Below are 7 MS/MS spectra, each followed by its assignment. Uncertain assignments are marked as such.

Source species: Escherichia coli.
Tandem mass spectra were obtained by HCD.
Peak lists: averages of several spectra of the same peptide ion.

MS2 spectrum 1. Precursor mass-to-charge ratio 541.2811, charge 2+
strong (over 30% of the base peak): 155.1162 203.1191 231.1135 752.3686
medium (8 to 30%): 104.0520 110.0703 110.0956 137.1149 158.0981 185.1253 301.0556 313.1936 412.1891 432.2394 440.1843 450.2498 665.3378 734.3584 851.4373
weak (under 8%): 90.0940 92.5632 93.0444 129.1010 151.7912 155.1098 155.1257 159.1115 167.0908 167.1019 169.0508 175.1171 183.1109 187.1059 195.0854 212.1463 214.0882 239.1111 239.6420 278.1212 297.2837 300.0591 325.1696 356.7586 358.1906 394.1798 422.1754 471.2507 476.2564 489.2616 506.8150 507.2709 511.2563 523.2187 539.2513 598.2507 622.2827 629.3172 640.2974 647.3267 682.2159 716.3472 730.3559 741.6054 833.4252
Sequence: VMVSGTGHTGK[Label:13C(6)15N(2)] (confident, 99%)
Ion assignments: 203.12 is a2+ | 231.11 is b2+ | 752.37 is y8+ | 110.07 is H immonium | 851.44 is y9+ | 734.36 is y8-H2O+ | 313.19 is y3+ | 104.05 is M immonium | 450.25 is y4+ | 665.34 is y7+ | 137.11 is y1-H2O+ | 432.24 is y4-H2O+ | 833.43 is y9-H2O+ | 507.27 is y5+ | 195.09 is internal GH | 167.09 is internal GH-CO | 239.11 is internal HT | 212.15 is y2+ | 155.13 is y1+ | 187.11 is internal VS | 647.33 is y7-H2O+ | 489.26 is y5-H2O+ | 159.11 is internal VS-CO

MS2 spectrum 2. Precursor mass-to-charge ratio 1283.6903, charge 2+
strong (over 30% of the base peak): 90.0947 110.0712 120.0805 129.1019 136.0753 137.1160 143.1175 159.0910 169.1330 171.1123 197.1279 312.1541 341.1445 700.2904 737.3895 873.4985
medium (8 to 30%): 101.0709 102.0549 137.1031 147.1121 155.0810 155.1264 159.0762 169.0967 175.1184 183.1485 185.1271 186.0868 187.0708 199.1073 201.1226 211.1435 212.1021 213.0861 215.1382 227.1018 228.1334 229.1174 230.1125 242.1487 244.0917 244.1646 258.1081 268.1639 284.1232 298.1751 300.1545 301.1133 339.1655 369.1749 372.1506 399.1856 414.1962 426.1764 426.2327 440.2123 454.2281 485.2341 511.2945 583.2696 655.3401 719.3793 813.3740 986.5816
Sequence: AVLGENAPVDSWDLILK[Label:13C(6)15N(2)]PENLEK[Label:13C(6)15N(2)] (probable, 90%)
Ion assignments: 737.39 is y6+ | 137.12 is y1-H2O+ | 171.11 is b2+ | 341.14 is internal PEN | 312.15 is internal PVD | 159.09 is W immonium | 700.29 is internal PVDSWD | 873.50 is y7+ | 143.12 is a2+ | 372.15 is internal GENA | 155.13 is y1+ | 454.23 is internal PENL | 300.15 is internal LGE | 301.11 is internal GEN | 511.29 is y4+ | 986.58 is y8+ | 102.05 is E immonium | 583.27 is internal PENLE | 268.16 is internal APV | 719.38 is y6-H2O+ | 399.19 is internal PVDS | 655.34 is b7+ | 414.20 is internal LGEN

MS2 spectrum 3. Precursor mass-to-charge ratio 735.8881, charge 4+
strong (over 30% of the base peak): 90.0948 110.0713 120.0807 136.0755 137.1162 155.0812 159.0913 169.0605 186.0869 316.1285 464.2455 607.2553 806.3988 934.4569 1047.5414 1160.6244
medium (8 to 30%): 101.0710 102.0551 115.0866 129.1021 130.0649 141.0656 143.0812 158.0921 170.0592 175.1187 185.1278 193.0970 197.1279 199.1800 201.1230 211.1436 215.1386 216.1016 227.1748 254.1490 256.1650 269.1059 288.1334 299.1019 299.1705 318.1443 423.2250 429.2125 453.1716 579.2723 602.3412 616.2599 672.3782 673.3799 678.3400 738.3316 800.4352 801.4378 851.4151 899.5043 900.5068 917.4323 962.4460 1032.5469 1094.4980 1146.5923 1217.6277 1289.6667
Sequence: FLEQQNQVLQTK[Label:13C(6)15N(2)]WELLQQVDTSTR (probable, 90%)
Ion assignments: 934.46 is y8+ | 159.09 is W immonium | 1047.54 is y9+ | 120.08 is F immonium | 464.25 is y4+ | 806.40 is y7+ | 1160.62 is y10+ | 429.21 is internal WEL | 101.07 is Q immonium | 175.12 is y1+ | 678.34 is y6+ | 579.27 is y5+ | 917.43 is y8-NH3+ | 158.09 is y1-NH3+ | 102.06 is E immonium | 1289.67 is y11+

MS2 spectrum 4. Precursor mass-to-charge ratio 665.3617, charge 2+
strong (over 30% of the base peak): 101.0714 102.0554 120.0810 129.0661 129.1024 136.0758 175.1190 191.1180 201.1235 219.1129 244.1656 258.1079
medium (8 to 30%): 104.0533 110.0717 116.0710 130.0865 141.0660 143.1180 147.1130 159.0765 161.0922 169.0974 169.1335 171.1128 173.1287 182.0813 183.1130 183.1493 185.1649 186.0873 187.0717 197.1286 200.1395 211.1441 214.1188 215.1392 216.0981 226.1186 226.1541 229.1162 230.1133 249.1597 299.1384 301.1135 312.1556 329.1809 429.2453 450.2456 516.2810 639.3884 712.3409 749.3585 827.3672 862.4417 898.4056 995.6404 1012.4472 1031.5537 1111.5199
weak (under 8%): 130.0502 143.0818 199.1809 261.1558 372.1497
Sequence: GISPLIATSWER (probable, 90%)
Ion assignments: 102.06 is E immonium | 175.12 is y1+ | 171.11 is b2+ | 143.12 is a2+ | 749.36 is y6+ | 862.44 is y7+

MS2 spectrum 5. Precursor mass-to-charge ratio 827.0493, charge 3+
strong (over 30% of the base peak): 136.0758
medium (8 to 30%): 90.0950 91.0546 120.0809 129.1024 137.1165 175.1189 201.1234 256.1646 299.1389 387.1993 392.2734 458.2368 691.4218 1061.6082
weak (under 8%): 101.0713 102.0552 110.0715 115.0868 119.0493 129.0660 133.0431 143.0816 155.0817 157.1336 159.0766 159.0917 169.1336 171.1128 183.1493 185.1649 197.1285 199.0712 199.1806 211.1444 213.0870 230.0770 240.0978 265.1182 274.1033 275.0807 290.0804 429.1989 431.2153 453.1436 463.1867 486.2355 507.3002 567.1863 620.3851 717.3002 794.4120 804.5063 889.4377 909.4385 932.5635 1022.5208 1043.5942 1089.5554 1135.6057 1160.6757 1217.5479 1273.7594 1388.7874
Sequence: YYGGC[Carboxymethyl]EYVDIVEQLAIDR[Carboxymethyl]AK[Carboxymethyl] (possible, 60%)
Ion assignments: 136.08 is Y immonium | 299.14 is a2+ | 101.07 is Q immonium | 102.06 is E immonium

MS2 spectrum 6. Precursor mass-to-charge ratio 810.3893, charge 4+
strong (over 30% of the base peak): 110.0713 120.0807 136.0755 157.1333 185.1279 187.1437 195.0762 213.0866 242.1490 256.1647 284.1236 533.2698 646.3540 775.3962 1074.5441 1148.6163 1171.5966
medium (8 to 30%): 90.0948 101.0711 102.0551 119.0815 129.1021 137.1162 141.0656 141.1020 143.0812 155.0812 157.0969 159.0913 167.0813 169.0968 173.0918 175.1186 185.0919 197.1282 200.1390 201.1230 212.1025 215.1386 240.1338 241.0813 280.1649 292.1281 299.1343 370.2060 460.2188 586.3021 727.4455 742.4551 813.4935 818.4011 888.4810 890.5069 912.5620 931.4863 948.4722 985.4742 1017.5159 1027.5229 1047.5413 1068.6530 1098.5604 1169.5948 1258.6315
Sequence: IAAGASAVM[Oxidation]VGS[GG]MLAGTEESPGEIELYQGR[GG] (possible, 40%) or IAAGASAVMVGS[GG]M[Oxidation]LAGTEESPGEIELYQGR[GG] (unlikely, 20%)
Ion assignments, assuming the first: 157.13 is a2+ | 185.13 is b2+ | 136.08 is Y immonium | 256.16 is b3+ | 102.06 is E immonium | 101.07 is Q immonium | 1258.63 is b13-H2O+

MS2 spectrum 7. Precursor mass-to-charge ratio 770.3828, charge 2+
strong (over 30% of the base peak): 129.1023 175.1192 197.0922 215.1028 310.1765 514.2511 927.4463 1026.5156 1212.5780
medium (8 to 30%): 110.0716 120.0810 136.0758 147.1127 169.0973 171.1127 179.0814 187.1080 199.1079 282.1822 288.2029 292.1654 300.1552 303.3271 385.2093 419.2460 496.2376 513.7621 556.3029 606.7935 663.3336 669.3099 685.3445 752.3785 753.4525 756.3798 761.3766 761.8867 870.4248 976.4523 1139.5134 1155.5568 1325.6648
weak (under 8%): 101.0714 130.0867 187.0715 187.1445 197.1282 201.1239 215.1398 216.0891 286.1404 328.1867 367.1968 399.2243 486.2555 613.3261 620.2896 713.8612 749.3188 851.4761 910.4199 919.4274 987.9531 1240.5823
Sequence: [Acetyl]-ATLGEVGNAEHMLR (confident, 99%)
Ion assignments: 927.45 is y8+ | 197.09 is b2-H2O+ | 1212.58 is y11+ | 1026.52 is y9+ | 514.25 is b5+ | 215.10 is b2+ | 175.12 is y1+ | 310.18 is b3-H2O+ | 761.89 is precursor-H2O++ iso1 | 663.33 is y12++ | 556.30 is y4+ | 385.21 is b4+ | 1155.56 is y10+ | 1325.66 is y12+ | 300.16 is internal LGE | 110.07 is H immonium | 187.11 is a2+ | 761.38 is precursor-H2O++ | 606.79 is y11++ | 870.42 is y7+ | 513.76 is y9++ | 171.11 is internal LG | 419.25 is y3+ | 685.34 is y5+ | 756.38 is y6+ | 288.20 is y2+ | 496.24 is b5-H2O+ | 486.26 is a5+ | 713.86 is y13++ | 367.20 is b4-H2O+ | 187.14 is internal TL-CO | 328.19 is b3+ | 215.14 is internal TL | 187.07 is internal GE | 399.22 is internal LGEV | 910.42 is y8-NH3+ | 197.13 is internal TL-H2O | 286.14 is internal GEV